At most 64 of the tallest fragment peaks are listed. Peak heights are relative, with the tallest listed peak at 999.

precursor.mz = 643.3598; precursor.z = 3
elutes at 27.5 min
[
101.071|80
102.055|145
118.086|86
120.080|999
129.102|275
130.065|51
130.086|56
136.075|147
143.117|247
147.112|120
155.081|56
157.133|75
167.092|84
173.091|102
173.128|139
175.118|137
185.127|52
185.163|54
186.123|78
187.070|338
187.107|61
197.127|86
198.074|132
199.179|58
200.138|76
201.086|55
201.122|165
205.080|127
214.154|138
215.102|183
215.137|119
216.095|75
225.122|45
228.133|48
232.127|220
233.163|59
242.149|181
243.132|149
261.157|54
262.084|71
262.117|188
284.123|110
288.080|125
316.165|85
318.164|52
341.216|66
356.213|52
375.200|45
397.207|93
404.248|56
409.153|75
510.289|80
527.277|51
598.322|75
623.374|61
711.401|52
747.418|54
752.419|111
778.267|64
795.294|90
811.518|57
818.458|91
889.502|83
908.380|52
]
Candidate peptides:
1. [+57.0215]-LAVGEALTNLAATEIGSLK, probability 0.70
2. another sequence or form, probability 0.30
Ions assigned: 147.112 (y1), 404.248 (y4), 747.418 (y7), 818.458 (y8), 889.502 (y9), 242.149 (b2), 341.216 (b3), 527.277 (b5), 598.322 (b6), 711.401 (b7), 129.102 (y1-H2O), 130.086 (y1-NH3), 143.117 (a1), 214.154 (a2), 102.055 (imm E)

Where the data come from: Proteolysis: trypsin. Measured on Q Exactive HF (HCD).